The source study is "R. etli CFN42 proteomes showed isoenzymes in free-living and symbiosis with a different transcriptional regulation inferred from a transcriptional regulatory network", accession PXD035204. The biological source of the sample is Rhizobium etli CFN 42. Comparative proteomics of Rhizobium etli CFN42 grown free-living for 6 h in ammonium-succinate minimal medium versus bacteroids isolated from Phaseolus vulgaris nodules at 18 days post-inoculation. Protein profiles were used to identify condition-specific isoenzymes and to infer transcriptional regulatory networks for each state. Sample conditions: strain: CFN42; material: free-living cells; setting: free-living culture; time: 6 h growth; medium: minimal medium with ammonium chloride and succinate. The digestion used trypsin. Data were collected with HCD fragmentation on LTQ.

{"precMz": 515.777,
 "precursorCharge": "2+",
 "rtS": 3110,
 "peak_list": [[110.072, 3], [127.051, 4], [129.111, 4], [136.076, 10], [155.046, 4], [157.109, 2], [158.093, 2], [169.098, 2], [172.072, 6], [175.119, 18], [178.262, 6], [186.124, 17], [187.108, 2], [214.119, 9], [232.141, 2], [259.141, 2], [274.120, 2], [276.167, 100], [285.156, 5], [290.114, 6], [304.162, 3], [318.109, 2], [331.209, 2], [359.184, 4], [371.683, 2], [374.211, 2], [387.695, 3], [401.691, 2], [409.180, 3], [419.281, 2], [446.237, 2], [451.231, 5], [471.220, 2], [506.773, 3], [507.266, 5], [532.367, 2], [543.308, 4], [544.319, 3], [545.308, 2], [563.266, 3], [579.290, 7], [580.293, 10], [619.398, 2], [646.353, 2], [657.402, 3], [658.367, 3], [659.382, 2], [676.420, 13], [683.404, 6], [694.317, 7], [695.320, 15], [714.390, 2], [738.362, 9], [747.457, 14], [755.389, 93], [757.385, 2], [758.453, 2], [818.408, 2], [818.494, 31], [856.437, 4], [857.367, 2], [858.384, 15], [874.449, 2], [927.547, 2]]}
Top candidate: RLC[Carbamidomethyl]LPN[Deamidated]TR - 50%; RIC[Carbamidomethyl]LPN[Deamidated]TR - 50%
Measured neutral mass: 1029.539 Da
Fragment assignments for the leading candidate: 175.119 (y_1); 276.167 (y_2); 874.449 (y_7); 543.308 (b_4); 755.389 (b_6); 856.437 (b_7); 157.109 (y_1-18); 158.093 (y_1-17); 259.141 (y_2-17); 471.220 (y_4-17); 738.362 (b_6-17); 506.773 (parent-18^2); 507.266 (parent-17^2)